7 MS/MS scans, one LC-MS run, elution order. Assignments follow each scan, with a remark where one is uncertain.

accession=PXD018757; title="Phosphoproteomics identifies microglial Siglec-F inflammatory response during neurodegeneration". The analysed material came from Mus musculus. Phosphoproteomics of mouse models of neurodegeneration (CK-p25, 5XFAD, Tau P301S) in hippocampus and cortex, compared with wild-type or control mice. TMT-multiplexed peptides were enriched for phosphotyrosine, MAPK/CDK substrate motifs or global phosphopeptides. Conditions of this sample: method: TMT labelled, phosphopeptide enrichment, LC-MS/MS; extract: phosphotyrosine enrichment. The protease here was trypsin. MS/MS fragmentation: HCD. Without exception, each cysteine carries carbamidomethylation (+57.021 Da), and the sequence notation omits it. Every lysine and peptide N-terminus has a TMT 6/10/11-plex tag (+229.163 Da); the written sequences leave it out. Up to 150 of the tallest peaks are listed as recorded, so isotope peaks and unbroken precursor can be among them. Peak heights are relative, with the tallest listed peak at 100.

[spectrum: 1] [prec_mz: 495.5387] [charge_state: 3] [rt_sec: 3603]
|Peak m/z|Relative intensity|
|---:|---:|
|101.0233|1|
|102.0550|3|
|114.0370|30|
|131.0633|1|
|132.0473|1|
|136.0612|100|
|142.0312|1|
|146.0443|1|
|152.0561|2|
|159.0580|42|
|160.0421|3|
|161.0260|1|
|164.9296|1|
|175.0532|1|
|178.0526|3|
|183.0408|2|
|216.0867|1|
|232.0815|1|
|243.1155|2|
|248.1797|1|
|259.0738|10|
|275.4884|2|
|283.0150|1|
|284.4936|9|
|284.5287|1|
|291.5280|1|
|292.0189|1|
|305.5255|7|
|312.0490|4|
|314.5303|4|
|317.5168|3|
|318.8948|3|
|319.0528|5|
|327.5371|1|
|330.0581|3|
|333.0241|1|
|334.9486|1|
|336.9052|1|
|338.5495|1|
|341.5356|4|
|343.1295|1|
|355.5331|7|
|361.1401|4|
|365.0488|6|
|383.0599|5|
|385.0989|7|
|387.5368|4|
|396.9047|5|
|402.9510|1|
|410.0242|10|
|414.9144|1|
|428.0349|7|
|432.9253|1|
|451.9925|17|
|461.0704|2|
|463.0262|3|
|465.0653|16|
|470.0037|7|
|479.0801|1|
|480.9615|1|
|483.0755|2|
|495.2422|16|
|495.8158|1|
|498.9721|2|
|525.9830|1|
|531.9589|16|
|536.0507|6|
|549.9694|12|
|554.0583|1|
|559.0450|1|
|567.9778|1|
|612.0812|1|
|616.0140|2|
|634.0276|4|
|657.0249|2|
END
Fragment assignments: none made
Best candidate: no reliable match
Observed mass: 1483.594 Da

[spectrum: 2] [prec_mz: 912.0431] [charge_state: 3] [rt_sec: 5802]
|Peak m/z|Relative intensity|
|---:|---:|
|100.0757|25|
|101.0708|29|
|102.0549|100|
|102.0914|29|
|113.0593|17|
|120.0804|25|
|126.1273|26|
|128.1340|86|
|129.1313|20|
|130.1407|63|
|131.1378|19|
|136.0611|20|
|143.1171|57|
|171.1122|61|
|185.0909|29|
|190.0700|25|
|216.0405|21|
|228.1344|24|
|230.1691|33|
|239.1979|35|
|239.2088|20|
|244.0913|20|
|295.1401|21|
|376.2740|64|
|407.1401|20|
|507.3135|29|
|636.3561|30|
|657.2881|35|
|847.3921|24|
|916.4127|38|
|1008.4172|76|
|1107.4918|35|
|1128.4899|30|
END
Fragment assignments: imm(E) = 102.05; reporter ion = 128.13; y5 = 1008.42; y1 = 376.27; reporter ion = 130.14; b8-H3PO4 = 916.41; y6 = 1107.49; intact tag = 230.17; b10-H3PO4 = 1128.49; y3 = 636.36; y2 = 507.31; imm(Q) = 101.07; reporter ion = 126.13; b7 = 847.39; imm(Y(ph)) = 216.04; reporter ion = 129.13; reporter ion = 131.14
Best candidate: AGGSETDS[Phospho]PDQGESVY[Phospho]EEMK (high)
Monoisotopic mass: 2733.1171 Da
Mass error: -3.5 ppm
Observed mass: 2733.107 Da

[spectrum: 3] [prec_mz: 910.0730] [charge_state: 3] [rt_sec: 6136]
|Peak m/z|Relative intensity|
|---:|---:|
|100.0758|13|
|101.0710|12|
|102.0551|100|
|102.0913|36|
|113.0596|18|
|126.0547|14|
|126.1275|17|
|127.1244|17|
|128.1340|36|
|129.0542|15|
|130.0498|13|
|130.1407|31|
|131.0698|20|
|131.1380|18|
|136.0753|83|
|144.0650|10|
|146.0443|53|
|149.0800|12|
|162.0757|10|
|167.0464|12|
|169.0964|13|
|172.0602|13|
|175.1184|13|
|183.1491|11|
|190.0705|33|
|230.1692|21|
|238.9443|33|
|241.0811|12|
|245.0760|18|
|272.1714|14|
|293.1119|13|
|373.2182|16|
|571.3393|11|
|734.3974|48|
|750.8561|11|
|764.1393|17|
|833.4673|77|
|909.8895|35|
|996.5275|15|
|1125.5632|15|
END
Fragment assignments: imm(E) = 102.06; imm(Y) = 136.08; b6 = 833.47; b5 = 734.40; reporter ion = 128.13; reporter ion = 130.14; intact tag = 230.17; reporter ion = 131.14; reporter ion = 127.12; reporter ion = 126.13; y3 = 373.22; b8 = 1125.56; b7 = 996.53; y2 = 272.17; y1 = 175.12; imm(Q) = 101.07; b4 = 571.34
Best candidate: VGQGYVYEAAQTEQDEY[Phospho]DTPR (moderate); or VGQGYVYEAAQT[Phospho]EQDEYDTPR (very low)
Observed mass: 2727.197 Da

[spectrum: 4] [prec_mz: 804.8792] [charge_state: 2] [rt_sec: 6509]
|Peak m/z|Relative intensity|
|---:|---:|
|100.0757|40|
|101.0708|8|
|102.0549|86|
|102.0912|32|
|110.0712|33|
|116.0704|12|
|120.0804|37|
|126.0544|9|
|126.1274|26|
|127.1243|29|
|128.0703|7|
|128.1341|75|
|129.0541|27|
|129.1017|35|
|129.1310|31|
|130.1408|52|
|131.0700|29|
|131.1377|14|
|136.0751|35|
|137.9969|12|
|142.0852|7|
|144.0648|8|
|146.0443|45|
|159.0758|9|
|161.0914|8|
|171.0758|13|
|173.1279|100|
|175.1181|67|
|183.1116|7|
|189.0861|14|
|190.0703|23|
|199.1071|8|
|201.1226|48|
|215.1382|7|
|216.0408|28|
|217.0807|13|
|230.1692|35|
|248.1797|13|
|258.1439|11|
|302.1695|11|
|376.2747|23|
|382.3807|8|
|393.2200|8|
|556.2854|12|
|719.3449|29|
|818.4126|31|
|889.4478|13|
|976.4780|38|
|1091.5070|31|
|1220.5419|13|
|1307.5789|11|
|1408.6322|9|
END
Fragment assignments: none made
Best candidate: no reliable match
Observed mass: 1607.744 Da

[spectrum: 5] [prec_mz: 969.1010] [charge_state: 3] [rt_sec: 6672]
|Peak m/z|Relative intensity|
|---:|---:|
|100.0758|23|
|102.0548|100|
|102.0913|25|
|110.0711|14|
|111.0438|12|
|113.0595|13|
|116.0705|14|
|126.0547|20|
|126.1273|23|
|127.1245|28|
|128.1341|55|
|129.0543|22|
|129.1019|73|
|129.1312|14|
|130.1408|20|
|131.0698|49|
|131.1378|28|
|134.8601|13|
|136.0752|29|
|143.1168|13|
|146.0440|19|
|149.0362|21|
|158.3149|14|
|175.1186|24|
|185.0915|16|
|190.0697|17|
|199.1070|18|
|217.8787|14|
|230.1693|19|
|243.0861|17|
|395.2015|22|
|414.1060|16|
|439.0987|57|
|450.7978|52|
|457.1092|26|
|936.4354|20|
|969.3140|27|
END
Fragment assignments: none made
Best candidate: none found
Observed mass: 2904.281 Da

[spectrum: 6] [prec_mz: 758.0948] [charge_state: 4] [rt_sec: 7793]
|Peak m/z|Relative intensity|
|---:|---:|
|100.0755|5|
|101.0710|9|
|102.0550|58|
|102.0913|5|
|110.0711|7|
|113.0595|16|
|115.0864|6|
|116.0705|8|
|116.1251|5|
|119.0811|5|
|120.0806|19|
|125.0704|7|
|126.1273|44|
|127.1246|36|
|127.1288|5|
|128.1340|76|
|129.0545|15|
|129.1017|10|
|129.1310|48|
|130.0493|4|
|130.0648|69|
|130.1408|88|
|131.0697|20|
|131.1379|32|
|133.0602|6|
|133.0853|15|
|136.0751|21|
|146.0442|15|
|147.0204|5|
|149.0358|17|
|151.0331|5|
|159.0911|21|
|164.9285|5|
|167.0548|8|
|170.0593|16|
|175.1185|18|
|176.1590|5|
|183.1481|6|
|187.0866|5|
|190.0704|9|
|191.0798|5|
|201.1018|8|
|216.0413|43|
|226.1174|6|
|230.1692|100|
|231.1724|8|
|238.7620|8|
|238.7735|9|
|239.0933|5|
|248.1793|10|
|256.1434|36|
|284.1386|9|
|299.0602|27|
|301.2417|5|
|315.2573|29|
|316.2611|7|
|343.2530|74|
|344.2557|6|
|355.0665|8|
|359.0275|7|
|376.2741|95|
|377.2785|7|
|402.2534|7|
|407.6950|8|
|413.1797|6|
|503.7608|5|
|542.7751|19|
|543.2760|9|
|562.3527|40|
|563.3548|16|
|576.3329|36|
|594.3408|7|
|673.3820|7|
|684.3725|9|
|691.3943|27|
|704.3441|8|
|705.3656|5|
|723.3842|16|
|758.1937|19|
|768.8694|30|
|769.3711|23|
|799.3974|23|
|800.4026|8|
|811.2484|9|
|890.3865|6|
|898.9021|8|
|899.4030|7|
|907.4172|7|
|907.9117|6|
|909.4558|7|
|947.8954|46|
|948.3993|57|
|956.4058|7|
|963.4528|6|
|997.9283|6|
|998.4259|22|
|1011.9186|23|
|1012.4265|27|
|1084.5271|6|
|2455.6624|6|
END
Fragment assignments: none made
Best candidate: unidentified
Observed mass: 3028.350 Da

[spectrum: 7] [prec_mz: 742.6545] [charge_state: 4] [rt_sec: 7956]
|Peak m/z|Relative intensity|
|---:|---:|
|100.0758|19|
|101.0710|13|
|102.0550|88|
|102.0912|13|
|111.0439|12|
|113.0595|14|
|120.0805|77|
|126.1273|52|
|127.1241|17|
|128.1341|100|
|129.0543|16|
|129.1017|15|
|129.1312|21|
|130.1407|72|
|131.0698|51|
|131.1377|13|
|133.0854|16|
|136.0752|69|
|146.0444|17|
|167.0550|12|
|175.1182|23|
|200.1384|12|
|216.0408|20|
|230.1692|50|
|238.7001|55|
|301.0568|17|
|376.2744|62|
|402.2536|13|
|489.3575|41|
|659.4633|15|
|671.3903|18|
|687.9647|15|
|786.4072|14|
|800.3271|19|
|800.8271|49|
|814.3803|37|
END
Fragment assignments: none made
Best candidate: unknown
Observed mass: 2966.589 Da